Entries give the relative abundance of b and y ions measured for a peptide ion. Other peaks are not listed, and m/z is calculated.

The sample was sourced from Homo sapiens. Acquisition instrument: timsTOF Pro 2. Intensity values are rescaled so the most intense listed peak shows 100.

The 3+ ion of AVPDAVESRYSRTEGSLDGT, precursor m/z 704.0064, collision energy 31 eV
mz: 405.198 i: 44 ion: y4
mz: 714.839 i: 53 ion: y13++
mz: 864.413 i: 48 ion: y16++
mz: 909.953 i: 51 ion: b17++
mz: 921.927 i: 87 ion: y17++
mz: 970.453 i: 100 ion: y18++
mz: 995.977 i: 36 ion: b19++

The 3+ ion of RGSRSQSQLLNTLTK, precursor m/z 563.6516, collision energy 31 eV
mz: 336.680 i: 26 ion: b6++
mz: 361.245 i: 36 ion: y3
mz: 444.226 i: 28 ion: b8++
mz: 462.292 i: 13 ion: y4
mz: 500.768 i: 50 ion: b9++
mz: 509.301 i: 24 ion: y9++
mz: 557.310 i: 47 ion: b10++
mz: 614.331 i: 36 ion: b11++
mz: 664.855 i: 100 ion: b12++
mz: 689.419 i: 22 ion: y6
mz: 694.896 i: 61 ion: y12++
mz: 721.397 i: 69 ion: b13++
mz: 738.412 i: 59 ion: y13++
mz: 759.386 i: 32 ion: b7
mz: 766.923 i: 29 ion: y14++
mz: 771.921 i: 65 ion: b14++
mz: 930.562 i: 36 ion: y8
mz: 1017.594 i: 34 ion: y9
mz: 1232.684 i: 38 ion: y11

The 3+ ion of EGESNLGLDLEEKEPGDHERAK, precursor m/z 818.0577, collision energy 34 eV
mz: 316.114 i: 29 ion: b3
mz: 374.251 i: 24 ion: y3
mz: 455.230 i: 48 ion: y8++
mz: 503.294 i: 14 ion: y4
mz: 517.189 i: 24 ion: b5
mz: 630.273 i: 28 ion: b6
mz: 640.353 i: 21 ion: y5
mz: 648.321 i: 44 ion: y11++
mz: 687.294 i: 24 ion: b7
mz: 769.384 i: 30 ion: y13++
mz: 772.360 i: 37 ion: b14++
mz: 800.378 i: 29 ion: b8
mz: 812.401 i: 27 ion: y7
mz: 820.886 i: 5 ion: b15++
mz: 826.897 i: 40 ion: y14++
mz: 906.910 i: 25 ion: b17++
mz: 909.454 i: 30 ion: y8
mz: 911.950 i: 39 ion: y16++
mz: 915.405 i: 15 ion: b9
mz: 968.492 i: 36 ion: y17++
mz: 975.440 i: 61 ion: b18++
mz: 1025.514 i: 35 ion: y18++
mz: 1069.030 i: 100 ion: y19++
mz: 1133.551 i: 27 ion: y20++
mz: 1157.532 i: 20 ion: b11
mz: 1162.062 i: 27 ion: y21++
mz: 1166.591 i: 27 ion: y10

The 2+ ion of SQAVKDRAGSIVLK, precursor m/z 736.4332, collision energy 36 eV
mz: 260.197 i: 63 ion: y2
mz: 287.135 i: 87 ion: b3
mz: 386.203 i: 43 ion: b4
mz: 514.298 i: 81 ion: b5
mz: 559.381 i: 37 ion: y5
mz: 629.325 i: 100 ion: b6
mz: 785.426 i: 39 ion: b7
mz: 843.541 i: 30 ion: y8
mz: 856.464 i: 55 ion: b8
mz: 913.485 i: 43 ion: b9
mz: 1000.517 i: 30 ion: b10
mz: 1086.663 i: 21 ion: y10
mz: 1113.601 i: 92 ion: b11
mz: 1185.731 i: 91 ion: y11
mz: 1212.670 i: 41 ion: b12

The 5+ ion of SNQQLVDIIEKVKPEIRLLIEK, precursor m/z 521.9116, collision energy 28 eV
mz: 330.141 i: 27 ion: b3
mz: 442.800 i: 72 ion: y7++
mz: 458.199 i: 58 ion: b4
mz: 555.848 i: 56 ion: y9++
mz: 571.283 i: 44 ion: b5
mz: 619.895 i: 51 ion: y10++
mz: 669.429 i: 67 ion: y11++
mz: 670.352 i: 84 ion: b6
mz: 733.477 i: 39 ion: y12++
mz: 797.998 i: 74 ion: y13++
mz: 854.540 i: 100 ion: y14++
mz: 1110.688 i: 79 ion: y9

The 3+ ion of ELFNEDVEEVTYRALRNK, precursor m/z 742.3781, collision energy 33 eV
mz: 504.245 i: 72 ion: b4
mz: 511.299 i: 78 ion: y8++
mz: 560.833 i: 43 ion: y9++
mz: 633.288 i: 28 ion: b5
mz: 689.875 i: 70 ion: y11++
mz: 739.410 i: 62 ion: y12++
mz: 748.315 i: 43 ion: b6
mz: 796.923 i: 95 ion: y13++
mz: 847.383 i: 30 ion: b7
mz: 848.397 i: 11 ion: b14++
mz: 861.444 i: 51 ion: y14++
mz: 918.466 i: 100 ion: y15++
mz: 992.000 i: 77 ion: y16++

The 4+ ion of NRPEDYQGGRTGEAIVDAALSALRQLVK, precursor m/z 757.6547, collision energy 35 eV
mz: 271.151 i: 55 ion: b2
mz: 457.793 i: 31 ion: y8++
mz: 487.324 i: 19 ion: y4
mz: 585.372 i: 100 ion: y11++
mz: 612.274 i: 25 ion: b5
mz: 642.885 i: 31 ion: y12++
mz: 730.829 i: 29 ion: b13++
mz: 756.509 i: 16 ion: y6
mz: 766.348 i: 4 ion: b14++
mz: 775.337 i: 22 ion: b6
mz: 822.890 i: 25 ion: b15++
mz: 827.546 i: 37 ion: y7
mz: 914.578 i: 30 ion: y8
mz: 929.938 i: 47 ion: b17++
mz: 965.456 i: 25 ion: b18++
mz: 1000.975 i: 67 ion: b19++
mz: 1027.662 i: 14 ion: y9
mz: 1057.517 i: 49 ion: b20++
mz: 1098.699 i: 34 ion: y10
mz: 1284.763 i: 33 ion: y12

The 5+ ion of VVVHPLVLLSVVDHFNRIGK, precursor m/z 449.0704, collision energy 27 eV
mz: 367.719 i: 76 ion: y6++
mz: 435.271 i: 81 ion: b4
mz: 436.248 i: 88 ion: y7++
mz: 493.762 i: 90 ion: y8++
mz: 543.296 i: 81 ion: y9++
mz: 587.362 i: 44 ion: y5
mz: 636.346 i: 67 ion: y11++
mz: 645.408 i: 46 ion: b6
mz: 692.888 i: 44 ion: y12++
mz: 734.431 i: 40 ion: y6
mz: 744.477 i: 51 ion: b7
mz: 749.430 i: 76 ion: y13++
mz: 857.561 i: 58 ion: b8
mz: 871.490 i: 52 ion: y7
mz: 986.517 i: 30 ion: y8
mz: 1085.585 i: 100 ion: y9
mz: 1184.653 i: 50 ion: y10

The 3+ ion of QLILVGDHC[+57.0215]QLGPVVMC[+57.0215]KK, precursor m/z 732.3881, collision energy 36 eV
mz: 275.208 i: 90 ion: y2
mz: 355.234 i: 89 ion: b3
mz: 566.279 i: 38 ion: y4
mz: 660.335 i: 61 ion: y11++
mz: 716.374 i: 28 ion: b13++
mz: 764.416 i: 32 ion: y6
mz: 814.889 i: 81 ion: y14++
mz: 861.469 i: 86 ion: y7
mz: 918.490 i: 58 ion: y8
mz: 920.965 i: 100 ion: y16++
mz: 977.507 i: 48 ion: y17++
mz: 1031.574 i: 47 ion: y9

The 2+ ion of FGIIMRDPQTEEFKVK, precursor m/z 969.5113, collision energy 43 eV
mz: 521.345 i: 94 ion: y4
mz: 718.407 i: 98 ion: b6
mz: 779.430 i: 100 ion: y6
mz: 833.434 i: 79 ion: b7
mz: 1105.589 i: 74 ion: y9
mz: 1564.746 i: 12 ion: b13

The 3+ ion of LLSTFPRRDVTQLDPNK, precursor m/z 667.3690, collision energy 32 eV
mz: 227.175 i: 25 ion: b2
mz: 261.156 i: 25 ion: y2
mz: 314.207 i: 23 ion: b3
mz: 358.208 i: 54 ion: y3
mz: 473.235 i: 24 ion: y4
mz: 543.806 i: 25 ion: b9++
mz: 593.341 i: 28 ion: b10++
mz: 643.864 i: 17 ion: b11++
mz: 671.365 i: 17 ion: y11++
mz: 707.894 i: 35 ion: b12++
mz: 719.892 i: 16 ion: y12++
mz: 764.436 i: 16 ion: b13++
mz: 815.426 i: 25 ion: y7
mz: 815.477 i: 15 ion: b7
mz: 821.949 i: 100 ion: b14++
mz: 870.476 i: 32 ion: b15++
mz: 887.466 i: 29 ion: y15++
mz: 914.494 i: 46 ion: y8
mz: 927.497 i: 46 ion: b16++
mz: 944.008 i: 29 ion: y16++
mz: 1029.521 i: 10 ion: y9

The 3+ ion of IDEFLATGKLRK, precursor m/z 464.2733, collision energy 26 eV
mz: 387.253 i: 8 ion: y7++
mz: 416.298 i: 14 ion: y3
mz: 443.795 i: 27 ion: y8++
mz: 505.229 i: 21 ion: b4
mz: 517.329 i: 31 ion: y9++
mz: 544.393 i: 13 ion: y4
mz: 581.851 i: 41 ion: y10++
mz: 601.414 i: 16 ion: y5
mz: 622.854 i: 36 ion: b11++
mz: 639.364 i: 100 ion: y11++
mz: 689.350 i: 14 ion: b6
mz: 702.462 i: 40 ion: y6
mz: 773.499 i: 22 ion: y7
mz: 886.583 i: 11 ion: y8
mz: 1033.652 i: 18 ion: y9

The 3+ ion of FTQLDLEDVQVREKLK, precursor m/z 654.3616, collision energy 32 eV
mz: 260.197 i: 19 ion: y2
mz: 377.182 i: 17 ion: b3
mz: 388.292 i: 17 ion: y3
mz: 490.266 i: 16 ion: b4
mz: 557.833 i: 17 ion: y9++
mz: 605.293 i: 23 ion: b5
mz: 622.354 i: 33 ion: y10++
mz: 678.896 i: 82 ion: y11++
mz: 718.377 i: 5 ion: b6
mz: 736.409 i: 100 ion: y12++
mz: 792.951 i: 50 ion: y13++
mz: 856.981 i: 76 ion: y14++
mz: 900.562 i: 11 ion: y7
mz: 907.505 i: 18 ion: y15++
mz: 907.986 i: 18 ion: b15++
mz: 962.447 i: 13 ion: b8
mz: 999.631 i: 26 ion: y8
mz: 1114.658 i: 7 ion: y9
mz: 1243.700 i: 18 ion: y10

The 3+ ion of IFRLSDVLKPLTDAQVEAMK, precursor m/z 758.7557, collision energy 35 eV
mz: 278.153 i: 45 ion: y2
mz: 349.190 i: 67 ion: y3
mz: 417.261 i: 33 ion: b3
mz: 478.233 i: 6 ion: y4
mz: 536.829 i: 48 ion: b9++
mz: 577.301 i: 69 ion: y5
mz: 585.356 i: 64 ion: b10++
mz: 601.808 i: 77 ion: y11++
mz: 617.377 i: 59 ion: b5
mz: 641.898 i: 64 ion: b11++
mz: 665.855 i: 58 ion: y12++
mz: 705.360 i: 48 ion: y6
mz: 722.397 i: 23 ion: y13++
mz: 732.404 i: 43 ion: b6
mz: 749.935 i: 57 ion: b13++
mz: 771.932 i: 38 ion: y14++
mz: 776.397 i: 37 ion: y7
mz: 831.472 i: 41 ion: b7
mz: 849.483 i: 48 ion: b15++
mz: 872.961 i: 12 ion: y16++
mz: 891.424 i: 56 ion: y8
mz: 929.503 i: 55 ion: y17++
mz: 944.556 i: 100 ion: b8
mz: 963.538 i: 58 ion: b17++
mz: 992.472 i: 28 ion: y9
mz: 999.057 i: 53 ion: b18++
mz: 1064.577 i: 47 ion: b19++
mz: 1072.651 i: 39 ion: b9
mz: 1105.556 i: 41 ion: y10
mz: 1202.609 i: 51 ion: y11
mz: 1282.788 i: 7 ion: b11